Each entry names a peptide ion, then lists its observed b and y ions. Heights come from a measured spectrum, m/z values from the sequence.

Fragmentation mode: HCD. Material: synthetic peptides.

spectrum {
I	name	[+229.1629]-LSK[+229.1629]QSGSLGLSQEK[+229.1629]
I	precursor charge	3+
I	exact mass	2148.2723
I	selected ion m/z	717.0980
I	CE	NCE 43
m/z | rel. int. | annotation
---: | ---: | ---:
343.254 | 56 | b1
376.276 | 100 | y1
394.276 | 17 | b3²⁺
430.286 | 29 | b2
458.305 | 18 | b4²⁺
501.821 | 24 | b5²⁺
505.318 | 51 | y2
530.332 | 38 | b6²⁺
573.848 | 79 | b7²⁺
630.390 | 34 | b8²⁺
633.377 | 23 | y3
658.901 | 65 | b9²⁺
715.443 | 11 | b10²⁺
720.409 | 58 | y4
758.959 | 6 | b11²⁺
787.544 | 7 | b3
833.493 | 12 | y5
860.504 | 3 | y12²⁺
887.509 | 2 | b13²⁺
890.514 | 31 | y6
904.020 | 4 | y13²⁺
915.603 | 8 | b4
1002.635 | 4 | b5
1003.599 | 11 | y7
1059.656 | 7 | b6
1090.631 | 4 | y8
1146.688 | 8 | b7
1234.684 | 5 | y10
1259.772 | 4 | b8
1316.794 | 7 | b9
}

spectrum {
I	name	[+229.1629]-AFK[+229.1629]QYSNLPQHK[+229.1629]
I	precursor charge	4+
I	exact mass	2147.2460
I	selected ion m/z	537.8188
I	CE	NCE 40
m/z | rel. int. | annotation
---: | ---: | ---:
257.171 | 19 | y2²⁺
301.207 | 7 | b1
369.727 | 9 | y4²⁺
376.276 | 50 | y1
403.270 | 56 | b3²⁺
448.276 | 3 | b2
467.300 | 38 | b4²⁺
513.335 | 49 | y2
548.831 | 20 | b5²⁺
592.347 | 34 | b6²⁺
641.393 | 9 | y3
649.369 | 100 | b7²⁺
705.911 | 15 | b8²⁺
738.446 | 21 | y4
818.467 | 1 | b10²⁺
1297.730 | 2 | b7
}

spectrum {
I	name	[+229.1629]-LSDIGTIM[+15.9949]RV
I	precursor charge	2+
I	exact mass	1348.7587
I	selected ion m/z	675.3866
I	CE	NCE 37
m/z | rel. int. | annotation
---: | ---: | ---:
274.187 | 7 | y2
343.254 | 29 | b1
430.286 | 7 | b2
545.313 | 100 | b3
616.847 | 7 | b9²⁺
658.397 | 14 | b4
715.419 | 14 | b5
805.460 | 14 | y7
816.466 | 29 | b6
929.551 | 14 | b7
}

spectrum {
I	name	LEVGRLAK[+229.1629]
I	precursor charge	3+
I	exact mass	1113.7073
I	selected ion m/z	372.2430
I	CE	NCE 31
m/z | rel. int. | annotation
---: | ---: | ---:
243.134 | 9 | b2
358.753 | 1 | y4²⁺
376.276 | 10 | y1
387.263 | 19 | y5²⁺
436.798 | 100 | y6²⁺
447.313 | 12 | y2
501.319 | 70 | y7²⁺
560.397 | 11 | y3
}